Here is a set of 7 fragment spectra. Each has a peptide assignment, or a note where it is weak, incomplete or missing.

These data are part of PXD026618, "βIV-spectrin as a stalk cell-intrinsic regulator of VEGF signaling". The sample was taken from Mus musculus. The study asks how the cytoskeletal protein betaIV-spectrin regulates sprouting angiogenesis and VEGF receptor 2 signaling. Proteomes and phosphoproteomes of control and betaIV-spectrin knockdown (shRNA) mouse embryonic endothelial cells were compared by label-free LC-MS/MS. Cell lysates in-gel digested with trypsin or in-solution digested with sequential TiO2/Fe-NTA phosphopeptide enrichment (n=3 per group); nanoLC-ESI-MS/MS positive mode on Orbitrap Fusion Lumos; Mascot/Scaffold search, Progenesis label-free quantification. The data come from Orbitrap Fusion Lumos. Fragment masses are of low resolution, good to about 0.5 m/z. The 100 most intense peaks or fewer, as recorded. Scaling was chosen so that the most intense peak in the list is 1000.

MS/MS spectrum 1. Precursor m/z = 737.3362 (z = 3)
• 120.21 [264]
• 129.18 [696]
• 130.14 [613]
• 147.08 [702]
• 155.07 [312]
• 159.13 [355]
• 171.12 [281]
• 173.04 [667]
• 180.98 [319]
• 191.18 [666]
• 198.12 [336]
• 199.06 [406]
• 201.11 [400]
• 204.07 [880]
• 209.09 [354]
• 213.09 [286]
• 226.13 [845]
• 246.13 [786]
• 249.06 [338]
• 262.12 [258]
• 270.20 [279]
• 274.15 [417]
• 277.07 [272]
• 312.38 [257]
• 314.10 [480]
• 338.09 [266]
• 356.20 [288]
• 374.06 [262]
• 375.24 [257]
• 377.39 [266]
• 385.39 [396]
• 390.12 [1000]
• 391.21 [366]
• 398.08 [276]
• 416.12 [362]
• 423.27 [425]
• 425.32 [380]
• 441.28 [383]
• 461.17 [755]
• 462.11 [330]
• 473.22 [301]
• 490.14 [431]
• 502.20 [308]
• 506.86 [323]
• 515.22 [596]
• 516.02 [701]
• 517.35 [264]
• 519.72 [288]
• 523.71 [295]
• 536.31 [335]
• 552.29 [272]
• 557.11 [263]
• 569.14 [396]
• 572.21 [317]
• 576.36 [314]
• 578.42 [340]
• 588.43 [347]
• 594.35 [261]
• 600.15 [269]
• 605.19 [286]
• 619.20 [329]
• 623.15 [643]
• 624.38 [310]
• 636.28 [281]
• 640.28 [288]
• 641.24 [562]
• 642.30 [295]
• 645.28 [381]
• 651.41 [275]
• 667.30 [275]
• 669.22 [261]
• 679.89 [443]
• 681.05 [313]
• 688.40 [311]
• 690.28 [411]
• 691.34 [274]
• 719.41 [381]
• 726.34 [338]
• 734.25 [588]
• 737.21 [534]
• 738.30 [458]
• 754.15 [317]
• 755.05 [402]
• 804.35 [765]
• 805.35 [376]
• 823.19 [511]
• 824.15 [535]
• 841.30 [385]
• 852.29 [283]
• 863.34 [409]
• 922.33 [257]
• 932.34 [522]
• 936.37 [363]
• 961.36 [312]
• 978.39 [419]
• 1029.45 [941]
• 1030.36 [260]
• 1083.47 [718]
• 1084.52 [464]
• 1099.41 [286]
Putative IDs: {"AFSES[+79.9663]HISLEPQNTQAWGK": "80%", "AFS[+79.9663]ESHISLEPQNTQAWGK": "10%", "AFSESHIS[+79.9663]LEPQNTQAWGK": "10%"}
Same sequence; the site is what is uncertain.
Assignments for the leading candidate: [(147.08, "y1"), (159.13, "W immonium"), (204.07, "y2"), (390.12, "y3"), (391.21, "y3 iso1"), (461.17, "y4"), (515.22, "y9^2+"), (636.28, "y11^2+"), (641.24, "b6-H3PO4"), (642.30, "b6-H3PO4 iso1"), (679.89, "y12^2+"), (690.28, "y6"), (804.35, "y7"), (805.35, "y7 iso1"), (841.30, "b8-H3PO4"), (852.29, "b7"), (932.34, "y8"), (1029.45, "y9"), (1030.36, "y9 iso1")]

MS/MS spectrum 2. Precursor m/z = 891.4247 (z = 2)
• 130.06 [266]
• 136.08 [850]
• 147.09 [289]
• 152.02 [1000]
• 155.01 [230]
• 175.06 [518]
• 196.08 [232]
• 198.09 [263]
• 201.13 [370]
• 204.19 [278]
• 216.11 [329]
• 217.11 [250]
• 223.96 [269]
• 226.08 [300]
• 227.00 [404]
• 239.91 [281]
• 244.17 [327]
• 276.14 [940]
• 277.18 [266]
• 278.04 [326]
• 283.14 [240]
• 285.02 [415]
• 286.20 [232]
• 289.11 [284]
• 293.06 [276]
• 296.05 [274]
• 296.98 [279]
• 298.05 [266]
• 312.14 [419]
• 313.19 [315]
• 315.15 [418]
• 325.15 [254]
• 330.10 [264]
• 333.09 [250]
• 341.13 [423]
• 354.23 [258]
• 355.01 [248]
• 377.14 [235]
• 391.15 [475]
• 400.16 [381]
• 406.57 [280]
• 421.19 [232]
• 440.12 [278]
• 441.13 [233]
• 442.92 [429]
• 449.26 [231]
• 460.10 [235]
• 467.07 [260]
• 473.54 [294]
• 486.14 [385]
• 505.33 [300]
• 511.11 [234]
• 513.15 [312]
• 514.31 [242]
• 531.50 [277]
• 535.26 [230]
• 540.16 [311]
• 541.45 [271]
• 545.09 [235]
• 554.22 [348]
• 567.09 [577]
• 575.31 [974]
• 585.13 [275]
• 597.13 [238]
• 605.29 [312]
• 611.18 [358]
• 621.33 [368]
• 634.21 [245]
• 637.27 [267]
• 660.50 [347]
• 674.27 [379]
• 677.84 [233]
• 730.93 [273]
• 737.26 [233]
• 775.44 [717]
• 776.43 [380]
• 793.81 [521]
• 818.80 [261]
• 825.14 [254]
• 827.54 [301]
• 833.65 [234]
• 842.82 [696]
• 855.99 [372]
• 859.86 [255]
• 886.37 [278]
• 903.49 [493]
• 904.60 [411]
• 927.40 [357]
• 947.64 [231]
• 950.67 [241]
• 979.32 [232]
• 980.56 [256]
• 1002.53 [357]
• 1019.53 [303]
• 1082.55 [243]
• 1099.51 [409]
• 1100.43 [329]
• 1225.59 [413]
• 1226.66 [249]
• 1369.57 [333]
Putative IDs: {"QSVGSGS[+79.9663]PVQTVGLETR": "90%", "QSVGS[+79.9663]GSPVQTVGLETR": "10%"}
Same sequence; the site is what is uncertain.
Assignments for the leading candidate: [(175.06, "y1"), (198.09, "b2-H2O"), (216.11, "b2"), (276.14, "y2"), (315.15, "b3"), (354.23, "b4-H2O"), (575.31, "y5"), (674.27, "y6"), (775.44, "y7"), (776.43, "y7 iso1"), (827.54, "y16^2+"), (842.82, "precursor-H3PO4^2+"), (903.49, "y8"), (1002.53, "y9"), (1082.55, "y10-NH3"), (1099.51, "y10"), (1100.43, "y10 iso1"), (1225.59, "y12-H3PO4"), (1226.66, "y12-H3PO4 iso1")]

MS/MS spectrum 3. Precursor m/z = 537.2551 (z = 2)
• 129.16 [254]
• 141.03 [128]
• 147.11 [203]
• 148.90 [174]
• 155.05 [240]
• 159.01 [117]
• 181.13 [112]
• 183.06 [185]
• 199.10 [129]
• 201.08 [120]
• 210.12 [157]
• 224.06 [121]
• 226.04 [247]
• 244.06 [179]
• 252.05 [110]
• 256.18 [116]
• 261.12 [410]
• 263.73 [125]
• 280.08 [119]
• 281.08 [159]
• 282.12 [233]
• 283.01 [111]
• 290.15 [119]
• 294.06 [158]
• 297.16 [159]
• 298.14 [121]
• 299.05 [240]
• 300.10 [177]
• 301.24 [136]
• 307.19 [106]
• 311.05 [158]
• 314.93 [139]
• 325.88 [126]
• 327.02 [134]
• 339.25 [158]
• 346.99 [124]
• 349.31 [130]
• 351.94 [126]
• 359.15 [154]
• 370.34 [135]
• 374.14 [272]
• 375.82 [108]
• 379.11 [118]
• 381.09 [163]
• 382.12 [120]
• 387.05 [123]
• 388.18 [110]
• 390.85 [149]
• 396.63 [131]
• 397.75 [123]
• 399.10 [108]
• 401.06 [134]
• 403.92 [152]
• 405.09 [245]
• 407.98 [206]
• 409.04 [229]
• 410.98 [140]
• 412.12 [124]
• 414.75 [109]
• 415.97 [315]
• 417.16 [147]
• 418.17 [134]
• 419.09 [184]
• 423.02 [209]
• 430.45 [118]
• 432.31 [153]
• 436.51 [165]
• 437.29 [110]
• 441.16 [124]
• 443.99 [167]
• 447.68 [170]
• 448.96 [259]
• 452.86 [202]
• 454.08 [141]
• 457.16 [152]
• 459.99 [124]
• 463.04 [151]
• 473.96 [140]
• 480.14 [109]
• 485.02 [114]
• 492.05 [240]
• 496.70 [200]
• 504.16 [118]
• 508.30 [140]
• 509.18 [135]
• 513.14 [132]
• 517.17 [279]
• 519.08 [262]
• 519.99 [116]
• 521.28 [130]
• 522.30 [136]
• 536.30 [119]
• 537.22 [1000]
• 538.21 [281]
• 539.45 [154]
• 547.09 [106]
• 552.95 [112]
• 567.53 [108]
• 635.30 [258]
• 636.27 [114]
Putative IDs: unknown

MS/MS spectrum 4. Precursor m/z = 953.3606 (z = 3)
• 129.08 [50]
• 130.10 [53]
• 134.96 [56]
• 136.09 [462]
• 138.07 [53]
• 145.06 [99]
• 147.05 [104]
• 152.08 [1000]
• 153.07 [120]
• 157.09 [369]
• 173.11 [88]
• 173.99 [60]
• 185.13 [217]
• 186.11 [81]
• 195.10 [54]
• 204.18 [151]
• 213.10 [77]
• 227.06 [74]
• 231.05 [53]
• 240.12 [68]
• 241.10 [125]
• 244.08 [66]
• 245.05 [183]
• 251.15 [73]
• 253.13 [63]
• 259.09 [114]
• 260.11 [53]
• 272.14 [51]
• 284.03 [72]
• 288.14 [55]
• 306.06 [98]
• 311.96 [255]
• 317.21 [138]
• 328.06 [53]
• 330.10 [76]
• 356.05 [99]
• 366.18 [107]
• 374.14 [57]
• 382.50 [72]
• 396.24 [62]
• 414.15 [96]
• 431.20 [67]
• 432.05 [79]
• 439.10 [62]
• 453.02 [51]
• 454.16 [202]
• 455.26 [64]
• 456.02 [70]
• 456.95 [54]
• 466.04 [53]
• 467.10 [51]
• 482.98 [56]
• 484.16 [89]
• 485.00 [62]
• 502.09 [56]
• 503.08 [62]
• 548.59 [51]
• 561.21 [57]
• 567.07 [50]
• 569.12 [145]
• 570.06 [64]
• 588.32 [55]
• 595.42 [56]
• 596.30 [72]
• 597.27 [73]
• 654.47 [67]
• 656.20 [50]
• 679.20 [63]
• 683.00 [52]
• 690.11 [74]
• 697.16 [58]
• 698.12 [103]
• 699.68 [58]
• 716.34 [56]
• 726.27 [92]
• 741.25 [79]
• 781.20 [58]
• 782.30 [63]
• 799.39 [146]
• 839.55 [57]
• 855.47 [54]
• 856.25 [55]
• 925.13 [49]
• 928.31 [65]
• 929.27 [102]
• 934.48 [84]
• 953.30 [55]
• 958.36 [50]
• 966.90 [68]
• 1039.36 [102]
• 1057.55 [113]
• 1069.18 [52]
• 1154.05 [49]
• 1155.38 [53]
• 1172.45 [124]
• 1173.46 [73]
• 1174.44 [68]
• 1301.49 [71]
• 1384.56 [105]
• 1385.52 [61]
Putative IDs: no confident match

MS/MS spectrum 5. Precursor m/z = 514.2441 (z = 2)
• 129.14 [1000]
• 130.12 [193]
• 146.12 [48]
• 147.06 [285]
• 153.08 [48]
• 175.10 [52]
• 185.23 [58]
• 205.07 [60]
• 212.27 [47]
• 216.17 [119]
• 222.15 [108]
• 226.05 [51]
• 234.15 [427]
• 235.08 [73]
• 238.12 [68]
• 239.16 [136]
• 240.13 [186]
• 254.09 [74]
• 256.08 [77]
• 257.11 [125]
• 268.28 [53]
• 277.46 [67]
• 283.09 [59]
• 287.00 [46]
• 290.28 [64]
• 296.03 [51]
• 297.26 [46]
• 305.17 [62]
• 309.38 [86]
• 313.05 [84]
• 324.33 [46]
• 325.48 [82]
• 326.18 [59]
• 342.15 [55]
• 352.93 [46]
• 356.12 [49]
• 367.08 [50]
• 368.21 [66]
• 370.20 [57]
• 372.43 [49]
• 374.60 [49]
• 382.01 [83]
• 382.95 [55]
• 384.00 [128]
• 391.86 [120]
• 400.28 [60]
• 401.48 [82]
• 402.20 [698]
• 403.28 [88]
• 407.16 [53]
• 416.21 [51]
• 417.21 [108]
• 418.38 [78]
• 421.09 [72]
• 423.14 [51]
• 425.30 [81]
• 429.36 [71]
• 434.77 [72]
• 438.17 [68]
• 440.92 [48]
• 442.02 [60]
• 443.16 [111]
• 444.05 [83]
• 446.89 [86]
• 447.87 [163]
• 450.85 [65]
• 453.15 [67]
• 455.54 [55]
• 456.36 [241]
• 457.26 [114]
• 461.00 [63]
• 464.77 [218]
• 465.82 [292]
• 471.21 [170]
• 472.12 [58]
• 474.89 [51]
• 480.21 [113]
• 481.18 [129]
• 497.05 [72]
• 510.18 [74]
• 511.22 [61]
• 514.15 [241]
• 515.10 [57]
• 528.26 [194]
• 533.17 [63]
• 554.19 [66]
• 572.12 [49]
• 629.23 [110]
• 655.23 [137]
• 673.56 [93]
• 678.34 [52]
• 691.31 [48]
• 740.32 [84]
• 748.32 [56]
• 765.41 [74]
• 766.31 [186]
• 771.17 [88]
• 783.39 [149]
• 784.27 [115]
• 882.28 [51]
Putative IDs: {"KQT[+79.9663]TSPASK": "90%"}
Assignments: [(129.14, "y1-H2O"), (147.06, "y1"), (216.17, "y2-H2O"), (234.15, "y2"), (239.16, "b2-H2O"), (240.13, "b2-NH3"), (257.11, "b2"), (305.17, "y3"), (402.20, "y4"), (403.28, "y4 iso1"), (421.09, "b3-NH3"), (438.17, "b3"), (471.21, "y5-H2O"), (528.26, "b5-H3PO4"), (771.17, "y7"), (783.39, "b8-H3PO4"), (882.28, "y8-NH3")]

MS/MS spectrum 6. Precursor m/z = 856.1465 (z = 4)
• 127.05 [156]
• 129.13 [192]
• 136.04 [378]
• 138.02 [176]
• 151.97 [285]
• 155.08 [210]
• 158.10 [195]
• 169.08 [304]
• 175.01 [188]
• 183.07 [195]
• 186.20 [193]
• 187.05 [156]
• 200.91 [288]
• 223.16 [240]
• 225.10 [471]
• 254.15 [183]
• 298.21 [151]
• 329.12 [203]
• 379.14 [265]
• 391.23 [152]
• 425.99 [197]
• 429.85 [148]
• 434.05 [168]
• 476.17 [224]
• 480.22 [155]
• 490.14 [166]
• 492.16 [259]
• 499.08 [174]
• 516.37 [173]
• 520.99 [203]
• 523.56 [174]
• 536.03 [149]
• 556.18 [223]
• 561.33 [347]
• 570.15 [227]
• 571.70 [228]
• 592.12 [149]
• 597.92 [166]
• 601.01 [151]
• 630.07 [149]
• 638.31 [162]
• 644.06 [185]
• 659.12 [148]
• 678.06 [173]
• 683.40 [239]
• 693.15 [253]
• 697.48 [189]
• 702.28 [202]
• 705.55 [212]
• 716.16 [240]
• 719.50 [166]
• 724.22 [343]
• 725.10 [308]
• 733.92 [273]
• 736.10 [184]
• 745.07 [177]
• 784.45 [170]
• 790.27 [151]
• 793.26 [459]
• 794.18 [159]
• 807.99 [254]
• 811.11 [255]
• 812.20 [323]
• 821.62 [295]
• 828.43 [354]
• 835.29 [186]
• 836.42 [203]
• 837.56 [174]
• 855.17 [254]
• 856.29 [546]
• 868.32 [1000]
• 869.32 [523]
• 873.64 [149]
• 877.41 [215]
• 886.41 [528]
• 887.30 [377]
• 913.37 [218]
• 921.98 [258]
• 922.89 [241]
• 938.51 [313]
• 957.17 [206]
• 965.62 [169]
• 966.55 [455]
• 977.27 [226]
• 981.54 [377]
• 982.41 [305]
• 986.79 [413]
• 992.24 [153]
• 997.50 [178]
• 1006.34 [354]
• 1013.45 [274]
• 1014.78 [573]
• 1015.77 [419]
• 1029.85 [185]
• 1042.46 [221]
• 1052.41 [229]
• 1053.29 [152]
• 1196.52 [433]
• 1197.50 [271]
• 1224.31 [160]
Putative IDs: unidentified

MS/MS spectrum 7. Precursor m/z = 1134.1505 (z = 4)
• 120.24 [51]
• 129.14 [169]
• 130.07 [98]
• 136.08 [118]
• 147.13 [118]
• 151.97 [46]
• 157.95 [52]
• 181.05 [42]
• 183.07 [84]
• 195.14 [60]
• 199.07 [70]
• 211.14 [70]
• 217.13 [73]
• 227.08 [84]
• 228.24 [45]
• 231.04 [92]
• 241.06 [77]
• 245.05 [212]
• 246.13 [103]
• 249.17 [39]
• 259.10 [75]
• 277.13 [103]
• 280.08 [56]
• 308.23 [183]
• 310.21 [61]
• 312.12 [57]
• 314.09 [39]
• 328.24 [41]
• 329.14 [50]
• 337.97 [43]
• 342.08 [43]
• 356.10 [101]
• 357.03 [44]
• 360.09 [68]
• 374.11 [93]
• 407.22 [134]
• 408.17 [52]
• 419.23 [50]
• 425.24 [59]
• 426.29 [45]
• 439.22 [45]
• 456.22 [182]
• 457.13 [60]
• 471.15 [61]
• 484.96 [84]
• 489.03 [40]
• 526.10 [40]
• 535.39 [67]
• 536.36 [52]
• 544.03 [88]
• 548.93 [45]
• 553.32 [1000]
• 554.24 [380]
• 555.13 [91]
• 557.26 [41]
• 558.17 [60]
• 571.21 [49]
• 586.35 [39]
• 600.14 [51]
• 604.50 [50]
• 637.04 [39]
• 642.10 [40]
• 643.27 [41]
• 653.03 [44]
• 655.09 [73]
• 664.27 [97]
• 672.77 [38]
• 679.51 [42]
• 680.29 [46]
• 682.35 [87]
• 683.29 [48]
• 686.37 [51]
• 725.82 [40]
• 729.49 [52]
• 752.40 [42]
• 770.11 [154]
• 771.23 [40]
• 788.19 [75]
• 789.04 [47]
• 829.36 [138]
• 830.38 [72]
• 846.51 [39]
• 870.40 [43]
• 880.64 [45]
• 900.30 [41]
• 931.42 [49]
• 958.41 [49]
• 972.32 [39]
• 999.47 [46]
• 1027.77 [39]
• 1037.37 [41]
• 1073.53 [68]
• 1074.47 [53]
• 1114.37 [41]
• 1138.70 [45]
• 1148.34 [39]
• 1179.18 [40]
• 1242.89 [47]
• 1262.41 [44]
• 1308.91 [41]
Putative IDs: {"NAKKEDS[+79.9663]DEDEDEEDEDDS[+79.9663]DEDEDDEEEDEFEPPIVK": "99%"}
Assignments: [(129.14, "y1-H2O"), (147.13, "y1"), (246.13, "y2"), (277.13, "y5^2+ or b5-H2O^2+"), (314.09, "b3"), (425.24, "b4-NH3"), (439.22, "y4-NH3"), (456.22, "y4"), (457.13, "y4 iso1"), (484.96, "b8^2+"), (553.32, "y5"), (554.24, "y5 iso1"), (571.21, "b5"), (664.27, "y6-H2O"), (682.35, "y6"), (683.29, "y6 iso1"), (686.37, "b6"), (829.36, "y7"), (830.38, "y7 iso1"), (870.40, "b8-H3PO4"), (958.41, "y8"), (999.47, "b9-H3PO4"), (1073.53, "y9"), (1074.47, "y9 iso1"), (1114.37, "b10-H3PO4"), (1308.91, "b22-H3PO4^2+")]